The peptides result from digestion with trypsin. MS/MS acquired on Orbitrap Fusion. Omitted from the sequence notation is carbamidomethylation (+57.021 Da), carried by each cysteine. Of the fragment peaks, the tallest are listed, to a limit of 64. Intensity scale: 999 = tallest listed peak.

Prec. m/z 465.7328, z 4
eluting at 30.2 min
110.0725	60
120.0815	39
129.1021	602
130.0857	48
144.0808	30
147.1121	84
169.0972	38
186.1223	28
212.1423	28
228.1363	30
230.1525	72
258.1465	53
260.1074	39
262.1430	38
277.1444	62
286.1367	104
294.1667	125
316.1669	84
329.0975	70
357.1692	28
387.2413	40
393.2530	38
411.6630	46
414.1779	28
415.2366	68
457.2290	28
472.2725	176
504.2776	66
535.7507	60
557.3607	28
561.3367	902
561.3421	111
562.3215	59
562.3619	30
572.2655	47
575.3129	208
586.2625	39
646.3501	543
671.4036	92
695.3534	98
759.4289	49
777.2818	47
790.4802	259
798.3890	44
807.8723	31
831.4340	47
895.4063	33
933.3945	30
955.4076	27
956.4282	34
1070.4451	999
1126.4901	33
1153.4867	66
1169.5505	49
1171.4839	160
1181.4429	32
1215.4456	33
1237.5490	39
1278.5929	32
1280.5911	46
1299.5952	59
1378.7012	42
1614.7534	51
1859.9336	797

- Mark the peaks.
  147.1121 → y1 +K
393.2530 → y3 +FV
561.3421 → y5 +PA
790.4802 → y7 +TK
294.1667 → b2 +HR
955.4076 → b7
1070.4451 → b8 +D
1171.4839 → b9 +T
586.2625 → b9^2+
1299.5952 → b10 +K
1614.7534 → b13 +PAF
807.8723 → b13^2+
129.1021 → y1-H2O
130.0857 → y1-NH3
277.1444 → b2-NH3
1153.4867 → b9-H2O
316.1669 → internal-PAF
415.2366 → internal-PAFV
777.2818 → internal-PQCFED
110.0725 → imm. H
120.0815 → imm. F

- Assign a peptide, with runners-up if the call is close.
  HRPQCFEDTKPAFVK (confidence 99%)

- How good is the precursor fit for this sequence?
  Expected m/z 465.7360; deviation -6.8 ppm.

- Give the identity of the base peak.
  Ion b8 is the peak at m/z 1070.4451: the first 8 residues (HRPQCFED), charge 1+.

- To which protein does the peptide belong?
  Carboxylic ester hydrolase (CES5A, H2QB44, Pan troglodytes), residues 437 to 451 (shared; other genes: 1).